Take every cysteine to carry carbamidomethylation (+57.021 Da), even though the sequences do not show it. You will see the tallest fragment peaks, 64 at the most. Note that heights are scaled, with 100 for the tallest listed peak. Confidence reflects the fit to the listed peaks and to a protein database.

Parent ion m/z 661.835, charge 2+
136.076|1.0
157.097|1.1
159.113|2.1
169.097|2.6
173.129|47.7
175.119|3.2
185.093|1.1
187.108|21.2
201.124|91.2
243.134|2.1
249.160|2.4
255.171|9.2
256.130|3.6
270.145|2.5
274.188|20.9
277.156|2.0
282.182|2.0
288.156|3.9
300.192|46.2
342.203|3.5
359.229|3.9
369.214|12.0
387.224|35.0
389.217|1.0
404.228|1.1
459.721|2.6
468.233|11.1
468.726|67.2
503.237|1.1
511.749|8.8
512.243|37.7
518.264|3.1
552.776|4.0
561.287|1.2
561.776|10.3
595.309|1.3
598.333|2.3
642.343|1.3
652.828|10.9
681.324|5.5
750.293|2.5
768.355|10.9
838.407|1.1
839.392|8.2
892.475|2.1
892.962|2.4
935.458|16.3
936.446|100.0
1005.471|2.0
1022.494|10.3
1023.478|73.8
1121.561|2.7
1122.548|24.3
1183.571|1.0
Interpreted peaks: 175.12 [y1], 274.19 [y2], 389.22 [y3], 518.26 [y4], 681.32 [y5], 768.36 [y6], 839.39 [y7], 936.45 [y8], 468.73 [y8^2+], 1023.48 [y9], 512.24 [y9^2+], 1122.55 [y10], 561.78 [y10^2+], 201.12 [b2], 300.19 [b3], 387.22 [b4], 642.34 [b7], 459.72 [y8-H2O^2+], 1005.47 [y9-H2O], 503.24 [y9-H2O^2+], 552.78 [y10-H2O^2+], 282.18 [b3-H2O], 369.21 [b4-H2O], 173.13 [a2], 359.23 [a4], 652.83 [precursor-H2O^2+], 157.10 [SP-CO internal], 159.11 [VS-CO internal], 169.10 [PA internal], 185.09 [SP internal], 187.11 [VS internal], 256.13 [SPA internal], 136.08 [Imm-Y]
Proposed sequence: SLVSPASYEN(+0.98)VR
Estimated probability: 0.99
Molecular formula: C57H91N15O21
Backbone bonds with an ion: 10 of 11
Protein: Ras-related C3 botulinum toxin substrate 2 (RAC2, P15153)
Organism: Homo sapiens
Observed mass: 1321.655 Da

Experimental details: The specimen is from Homo sapiens. MS/MS fragmentation: HCD.